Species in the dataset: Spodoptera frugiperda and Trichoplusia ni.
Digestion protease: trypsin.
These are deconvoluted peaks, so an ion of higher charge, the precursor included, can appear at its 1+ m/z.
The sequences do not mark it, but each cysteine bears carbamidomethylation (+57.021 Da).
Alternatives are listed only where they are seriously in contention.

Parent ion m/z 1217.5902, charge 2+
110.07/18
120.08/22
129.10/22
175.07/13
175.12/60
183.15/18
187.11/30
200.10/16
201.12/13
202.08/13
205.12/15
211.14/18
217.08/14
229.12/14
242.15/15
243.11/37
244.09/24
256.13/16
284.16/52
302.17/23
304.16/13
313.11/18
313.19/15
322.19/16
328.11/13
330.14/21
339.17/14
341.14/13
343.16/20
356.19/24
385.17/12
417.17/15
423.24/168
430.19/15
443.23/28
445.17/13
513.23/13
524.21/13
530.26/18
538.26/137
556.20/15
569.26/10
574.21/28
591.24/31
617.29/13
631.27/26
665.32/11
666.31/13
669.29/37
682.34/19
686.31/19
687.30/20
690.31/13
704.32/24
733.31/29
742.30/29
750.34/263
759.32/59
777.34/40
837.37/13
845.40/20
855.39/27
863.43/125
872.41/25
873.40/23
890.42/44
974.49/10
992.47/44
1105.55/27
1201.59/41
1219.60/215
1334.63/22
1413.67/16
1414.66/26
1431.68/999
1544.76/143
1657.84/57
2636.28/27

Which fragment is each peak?
| m/z | ion |
|---|---|
| 175.12 | y1 |
| 322.19 | y2 |
| 423.24 | y3 |
| 538.26 | y4 |
| 750.34 | y6 |
| 863.43 | y7 |
| 992.47 | y8 |
| 1105.55 | y9 |
| 1219.60 | y10 |
| 1334.63 | y11 |
| 1431.68 | y12 |
| 1544.76 | y13 |
| 1657.84 | y14 |
| 187.11 | b2 |
| 777.34 | b8 |
| 890.42 | b9 |
| 733.31 | y6-NH3 |
| 1201.59 | y10-H2O |
| 1413.67 | y12-H2O |
| 1414.66 | y12-NH3 |
| 256.13 | b3-H2O |
| 343.16 | b4-H2O |
| 430.19 | b5-H2O |
| 631.27 | b7-H2O |
| 759.32 | b8-H2O |
| 872.41 | b9-H2O |
| 873.40 | b9-NH3 |
| 175.07 | int SS |
| 183.15 | int IP-CO |
| 202.08 | int SN |
| 211.14 | int IP |
| 217.08 | int DT |
| 242.15 | int QL |
| 243.11 | int NQ |
| 328.11 | int PDD |
| 330.14 | int SNQ |
| 356.19 | int NQL |
| 417.17 | int SSNQ |
| 443.23 | int SNQL |
| 120.08 | imm. F |

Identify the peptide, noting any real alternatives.
SVSSSSNQLIPDNLELPDDTFR
How sure: 99%